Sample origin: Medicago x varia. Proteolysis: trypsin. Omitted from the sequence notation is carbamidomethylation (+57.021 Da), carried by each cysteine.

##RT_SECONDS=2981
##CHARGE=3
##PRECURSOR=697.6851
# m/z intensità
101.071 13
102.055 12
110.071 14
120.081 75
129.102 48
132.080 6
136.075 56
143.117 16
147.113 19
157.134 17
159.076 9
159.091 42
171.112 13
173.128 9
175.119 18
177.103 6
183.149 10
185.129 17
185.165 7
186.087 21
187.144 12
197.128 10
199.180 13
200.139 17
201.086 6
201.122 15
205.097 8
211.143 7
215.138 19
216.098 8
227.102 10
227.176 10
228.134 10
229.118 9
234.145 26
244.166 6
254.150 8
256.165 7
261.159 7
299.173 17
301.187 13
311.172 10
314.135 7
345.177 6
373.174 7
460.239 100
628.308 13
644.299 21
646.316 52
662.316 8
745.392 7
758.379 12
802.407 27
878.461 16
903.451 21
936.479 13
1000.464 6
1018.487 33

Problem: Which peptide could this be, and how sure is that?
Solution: FGENTIIANIDTGVWPESK, probability 99%

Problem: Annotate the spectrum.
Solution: 102.055 -> Imm-E; 120.081 -> Imm-F; 129.102 -> y(1)-H2O; 147.113 -> y(1); 157.134 -> int IA-CO; 159.076 -> int TG; 159.091 -> Imm-W; 177.103 -> a(2); 185.129 -> int IA; 186.087 -> int AN; 187.144 -> int TI-CO; 197.128 -> int TI-H2O; 199.180 -> int II-CO; 200.139 -> int NI-CO; 201.122 -> int ID-CO; 205.097 -> b(2); 215.138 -> int TI; 216.098 -> int NT; 227.102 -> int PE; 227.176 -> int II; 228.134 -> int NI; 229.118 -> int ID; 234.145 -> y(2); 299.173 -> int IAN; 314.135 -> int PES; 345.177 -> y(3)-H2O; 373.174 -> int DTGV; 460.239 -> y(4); 628.308 -> y(5)-H2O; 644.299 -> b(6)-H2O; 646.316 -> y(5); 662.316 -> b(6); 745.392 -> y(6); 758.379 -> b(7)-NH3; 802.407 -> y(7); 903.451 -> y(8); 1000.464 -> y(9)-H2O; 1018.487 -> y(9)

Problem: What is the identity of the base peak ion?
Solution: The peak at m/z 460.239 belongs to y(4), i.e. the last 4 residues (PESK), charge 1+.

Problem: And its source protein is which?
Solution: Putative tripeptidyl-peptidase II (11436744, G7KU92, Medicago truncatula), residues 140 to 158.

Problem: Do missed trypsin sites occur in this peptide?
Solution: The peptide contains none.